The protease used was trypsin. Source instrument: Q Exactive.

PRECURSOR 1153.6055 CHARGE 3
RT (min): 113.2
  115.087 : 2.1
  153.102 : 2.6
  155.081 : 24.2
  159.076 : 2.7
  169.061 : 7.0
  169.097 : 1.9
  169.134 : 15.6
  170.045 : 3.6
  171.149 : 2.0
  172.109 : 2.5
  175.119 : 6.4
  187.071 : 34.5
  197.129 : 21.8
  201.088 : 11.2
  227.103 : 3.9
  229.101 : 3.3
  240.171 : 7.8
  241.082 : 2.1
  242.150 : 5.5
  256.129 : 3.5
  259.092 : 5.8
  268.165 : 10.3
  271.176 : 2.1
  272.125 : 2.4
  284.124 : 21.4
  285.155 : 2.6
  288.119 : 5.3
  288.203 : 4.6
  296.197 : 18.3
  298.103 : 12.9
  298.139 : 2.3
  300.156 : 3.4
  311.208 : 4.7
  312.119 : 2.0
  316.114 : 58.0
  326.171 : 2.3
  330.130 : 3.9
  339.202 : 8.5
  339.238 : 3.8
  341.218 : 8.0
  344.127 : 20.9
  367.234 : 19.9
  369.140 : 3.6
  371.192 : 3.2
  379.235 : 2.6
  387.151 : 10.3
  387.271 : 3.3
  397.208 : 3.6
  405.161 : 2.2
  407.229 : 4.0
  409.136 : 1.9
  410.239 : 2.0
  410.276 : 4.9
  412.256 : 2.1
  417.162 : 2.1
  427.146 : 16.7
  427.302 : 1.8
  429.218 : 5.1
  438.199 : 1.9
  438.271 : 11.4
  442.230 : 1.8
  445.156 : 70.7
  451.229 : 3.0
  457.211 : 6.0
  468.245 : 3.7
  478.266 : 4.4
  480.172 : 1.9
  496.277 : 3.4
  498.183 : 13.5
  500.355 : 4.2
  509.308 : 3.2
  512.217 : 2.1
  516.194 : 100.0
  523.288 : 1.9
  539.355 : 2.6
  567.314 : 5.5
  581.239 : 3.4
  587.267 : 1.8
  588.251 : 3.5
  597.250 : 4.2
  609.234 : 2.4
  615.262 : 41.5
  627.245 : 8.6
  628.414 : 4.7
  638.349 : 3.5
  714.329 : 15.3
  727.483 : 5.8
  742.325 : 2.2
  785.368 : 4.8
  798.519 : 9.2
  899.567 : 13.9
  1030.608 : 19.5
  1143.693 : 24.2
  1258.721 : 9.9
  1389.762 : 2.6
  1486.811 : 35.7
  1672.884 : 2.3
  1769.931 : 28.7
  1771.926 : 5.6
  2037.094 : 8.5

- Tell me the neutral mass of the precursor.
  Computed: 3457.795 Da. Method: (m/z − 1.00728) × 3.

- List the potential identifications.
  (ac)-SGEEAVVAAEPVVAAPGIPGEPMDIMTAVQLVLR 0.99

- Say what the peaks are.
  int PG at 155.081 | a2 at 159.076 | b2-H2O at 169.061 | int AP at 169.097 | int PV-CO at 169.134 | y1 at 175.119 | b2 at 187.071 | int PV at 197.129 | int EA at 201.088 | int EP at 227.103 | int PM at 229.101 | int EE-H2O at 241.082 | int QL at 242.150 | int EE at 259.092 | int PGI at 268.165 | y2-NH3 at 271.176 | int AAE at 272.125 | int PGE at 284.124 | a3 at 288.119 | y2 at 288.203 | int PVV at 296.197 | b3-H2O at 298.103 | int AEP at 298.139 | int EAV at 300.156 | int EEA-H2O at 312.119 | b3 at 316.114 | int EPV at 326.171 | int EEA at 330.130 | int VAAP at 339.202 | int VQL at 341.218 | int PMD at 344.127 | int PVVA at 367.234 | int VAAE at 371.192 | int GEEA at 387.151 | y3 at 387.271 | int AEPV at 397.208 | int AVQL at 412.256 | a4 at 417.162 | b4-H2O at 427.146 | int PVVAA at 438.271 | b4 at 445.156 | int PMDI at 457.211 | b5-H2O at 498.183 | y4 at 500.355 | int PGEPM at 512.217 | b5 at 516.194 | a6 at 587.267 | int PMDIM at 588.251 | b6-H2O at 597.250 | b6 at 615.262 | int PGEPMD at 627.245 | y5 at 628.414 | b7 at 714.329 | y6 at 727.483 | b8 at 785.368 | y7 at 798.519 | y8 at 899.567 | y9 at 1030.608 | y10 at 1143.693 | y11 at 1258.721 | y12 at 1389.762 | y13 at 1486.811 | y15 at 1672.884 | y16 at 1769.931 | y19 at 2037.094